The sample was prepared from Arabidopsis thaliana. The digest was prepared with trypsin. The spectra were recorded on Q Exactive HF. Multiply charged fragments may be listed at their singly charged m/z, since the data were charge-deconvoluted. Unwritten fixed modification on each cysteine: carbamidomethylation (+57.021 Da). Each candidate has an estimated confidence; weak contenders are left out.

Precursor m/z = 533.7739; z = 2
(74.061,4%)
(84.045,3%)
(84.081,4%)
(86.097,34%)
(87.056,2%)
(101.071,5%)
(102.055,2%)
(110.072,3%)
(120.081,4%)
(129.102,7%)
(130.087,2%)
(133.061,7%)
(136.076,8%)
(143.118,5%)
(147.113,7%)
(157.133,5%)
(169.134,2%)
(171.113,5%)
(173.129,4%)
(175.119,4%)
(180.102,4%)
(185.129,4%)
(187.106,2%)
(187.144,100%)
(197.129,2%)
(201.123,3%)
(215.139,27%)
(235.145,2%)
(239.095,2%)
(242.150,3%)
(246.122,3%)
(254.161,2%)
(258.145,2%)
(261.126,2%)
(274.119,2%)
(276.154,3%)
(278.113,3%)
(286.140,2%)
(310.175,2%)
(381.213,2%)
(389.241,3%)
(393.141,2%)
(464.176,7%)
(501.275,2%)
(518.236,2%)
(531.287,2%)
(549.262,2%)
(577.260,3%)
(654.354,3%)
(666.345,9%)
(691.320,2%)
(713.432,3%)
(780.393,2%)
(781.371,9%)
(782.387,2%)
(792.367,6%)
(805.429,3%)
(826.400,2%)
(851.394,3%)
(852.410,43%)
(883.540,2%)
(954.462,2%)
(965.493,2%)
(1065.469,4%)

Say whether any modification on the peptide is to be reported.
No, none.

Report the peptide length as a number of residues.
Length: 9 residues.

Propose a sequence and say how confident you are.
TLADYDIQK
Chance of being right: 99%
Also possible: none

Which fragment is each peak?
a1 74.06
imm. Q-17 84.05
imm. K-17 84.08
imm. L/I 86.10
imm. Q 101.07
y1-18 129.10
y1-17 130.09
imm. Y 136.08
y1 147.11
internal LA-28 157.13
internal LA 185.13
a2 187.14
b2-18 197.13
b2 215.14
internal IQ 242.15
y2-17 258.15
y5 666.35
y6 781.37
y7 852.41
y8 965.49

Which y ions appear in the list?
y1, y5, y6, y7 and y8.

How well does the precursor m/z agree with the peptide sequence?
Theoretical m/z = 533.7744, thus error = -0.9 ppm.

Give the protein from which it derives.
Ubiquitin-like domain-containing protein (AN1_LOCUS23907, A0A5S9Y9D1), residues 286 to 294 (other genes whose proteins hold it: 2).